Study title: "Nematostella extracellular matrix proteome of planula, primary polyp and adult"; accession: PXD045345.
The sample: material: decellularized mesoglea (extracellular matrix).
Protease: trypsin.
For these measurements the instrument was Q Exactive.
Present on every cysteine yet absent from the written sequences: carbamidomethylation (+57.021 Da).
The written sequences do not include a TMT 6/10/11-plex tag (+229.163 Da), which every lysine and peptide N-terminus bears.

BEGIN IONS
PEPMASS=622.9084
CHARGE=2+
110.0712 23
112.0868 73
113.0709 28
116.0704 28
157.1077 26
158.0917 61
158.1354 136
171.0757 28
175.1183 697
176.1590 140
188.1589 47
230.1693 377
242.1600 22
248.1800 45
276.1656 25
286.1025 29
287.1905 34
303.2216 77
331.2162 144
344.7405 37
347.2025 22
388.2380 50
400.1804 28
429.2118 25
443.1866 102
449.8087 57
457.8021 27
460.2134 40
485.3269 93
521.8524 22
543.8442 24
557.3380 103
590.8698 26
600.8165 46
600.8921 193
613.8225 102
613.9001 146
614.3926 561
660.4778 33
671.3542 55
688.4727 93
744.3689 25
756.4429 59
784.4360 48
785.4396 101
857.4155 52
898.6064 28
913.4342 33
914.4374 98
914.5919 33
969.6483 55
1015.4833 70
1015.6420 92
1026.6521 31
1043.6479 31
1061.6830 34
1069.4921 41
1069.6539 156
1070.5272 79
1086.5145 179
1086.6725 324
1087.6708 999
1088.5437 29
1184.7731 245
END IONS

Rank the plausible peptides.
TKPLATR
Certainty: 90%
Also possible: nothing close

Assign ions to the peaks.
112.0868: R-NH3 immonium
157.1077: y(1)-H2O
158.0917: y(1)-NH3
175.1183: y(1)
230.1693: whole tag
276.1656: y(2)
303.2216: a(1)
331.2162: b(1)
347.2025: y(3)
449.8087: b(4)++
457.8021: y(6)++
485.3269: b(5)++
557.3380: y(5)
613.9001: prec-H2O++
614.3926: prec-NH3++
660.4778: a(2)
688.4727: b(2)
898.6064: b(4)
914.5919: y(6)
969.6483: b(5)

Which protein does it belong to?
W2 domain-containing protein (NEMVEDRAFT_v1g218444, A7SW76), residues 760 to 766.